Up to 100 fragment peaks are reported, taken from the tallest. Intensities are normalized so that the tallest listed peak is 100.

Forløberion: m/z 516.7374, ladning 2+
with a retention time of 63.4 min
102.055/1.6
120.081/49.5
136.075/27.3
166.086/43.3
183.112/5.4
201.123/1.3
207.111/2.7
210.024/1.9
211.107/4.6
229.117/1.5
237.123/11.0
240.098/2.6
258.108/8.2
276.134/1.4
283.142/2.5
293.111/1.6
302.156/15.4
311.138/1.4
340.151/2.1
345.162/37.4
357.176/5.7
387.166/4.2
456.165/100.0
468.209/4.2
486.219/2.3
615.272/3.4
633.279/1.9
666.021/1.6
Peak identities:
y1: 166.086
y2: 237.123
b2: 229.117
b4: 486.219
b5: 633.279
b2-H2O: 211.107
b3-H2O: 340.151
b4-H2O: 468.209
b5-H2O: 615.272
a1: 102.055
a2: 201.123
internal EQ-H2O: 240.098
internal EQ: 258.108
internal QF: 276.134
internal FY-CO: 283.142
internal FY: 311.138
internal VEQ: 357.176
F immonium: 120.081
Y immonium: 136.075
Match: EVEQFYAF
Match probability: 0.99
Modifications: none
Formula: C50H65N9O15
Theoretical neutral mass: 1031.4600 Da
Intensity explained: 51%
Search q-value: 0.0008
Organism: Saccharomyces cerevisiae
Neutral mass: 1031.460 Da

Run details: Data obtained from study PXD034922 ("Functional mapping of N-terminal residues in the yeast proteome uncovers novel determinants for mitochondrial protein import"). Material from Saccharomyces cerevisiae was analysed. IgG affinity purification of protein A-tagged NAT subunits with ribosomes; overnight trypsin digestion; nanoLC C18 50 cm column, 98 min gradient; Q Exactive Plus, positive mode, Top20 data-dependent HCD. Conditions of this sample: strain: BY4741; material: cells; genotype: NAT3-protein A tagged; treatment: bait Nat3p (NatB); extract: IgG affinity purification of translating ribosomes (sel-TRAP). Protease used: trypsin. These are HCD spectra.